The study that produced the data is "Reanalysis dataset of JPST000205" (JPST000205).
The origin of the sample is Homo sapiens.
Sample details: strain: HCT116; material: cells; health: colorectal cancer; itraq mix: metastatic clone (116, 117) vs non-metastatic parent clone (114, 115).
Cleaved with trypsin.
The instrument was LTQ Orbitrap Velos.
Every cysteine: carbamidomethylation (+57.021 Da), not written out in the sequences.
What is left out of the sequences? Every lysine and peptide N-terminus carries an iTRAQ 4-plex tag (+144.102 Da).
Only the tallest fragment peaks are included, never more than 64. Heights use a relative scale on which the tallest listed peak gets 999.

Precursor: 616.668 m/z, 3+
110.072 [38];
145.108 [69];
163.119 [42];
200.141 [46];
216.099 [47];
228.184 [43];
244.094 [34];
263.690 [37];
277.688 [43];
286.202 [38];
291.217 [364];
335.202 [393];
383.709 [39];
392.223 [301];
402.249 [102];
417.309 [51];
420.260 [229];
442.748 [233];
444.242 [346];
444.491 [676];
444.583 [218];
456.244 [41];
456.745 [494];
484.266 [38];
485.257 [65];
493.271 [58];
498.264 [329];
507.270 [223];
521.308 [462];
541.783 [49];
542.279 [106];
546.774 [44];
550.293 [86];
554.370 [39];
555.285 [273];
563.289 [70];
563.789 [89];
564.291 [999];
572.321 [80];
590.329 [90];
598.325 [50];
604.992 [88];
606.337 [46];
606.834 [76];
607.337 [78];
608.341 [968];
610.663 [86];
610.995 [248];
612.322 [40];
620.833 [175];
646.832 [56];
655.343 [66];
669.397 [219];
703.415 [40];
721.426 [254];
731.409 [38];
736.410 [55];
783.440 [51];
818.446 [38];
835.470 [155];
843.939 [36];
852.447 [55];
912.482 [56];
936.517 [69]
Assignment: KHDNETNLSTEK
Chance of being right: 99%
Modifications: only the fixed ones
Calculated mass: 1846.9750 Da
Explained intensity: 70%
Bonds covered: 11 of 11
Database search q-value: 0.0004
Protein's organism: Homo sapiens
Stretches of unproven order: none
Labelled peaks: y1 +K (291.217); y2 +E (420.260); y3 +T (521.308); y4 +S (608.341); y5 +L (721.426); y6 +N (835.470); y7 +T (936.517); b1 +K (417.309); b2 +H (554.370); b2^2 (277.688); b3 +D (669.397); b3^2 (335.202); b4 +N (783.440); b4^2 (392.223); b5 +E (912.482); b5^2 (456.745); b6^2 +T (507.270); b7^2 +N (564.291); b8^2 +L (620.833); y2-H2O (402.249); y4-H2O (590.329); y5-H2O (703.415); y6-NH3 (818.446); b4-NH3^2 (383.709); b6-H2O^2 (498.264); b7-H2O^2 (555.285); b8-NH3^2 (612.322); b9-H2O^2 (655.343); p-H2O^3 (610.663); p-NH3^3 (610.995); int TN (216.099); int NE (244.094); imm H (110.072); cleaved tag (145.108)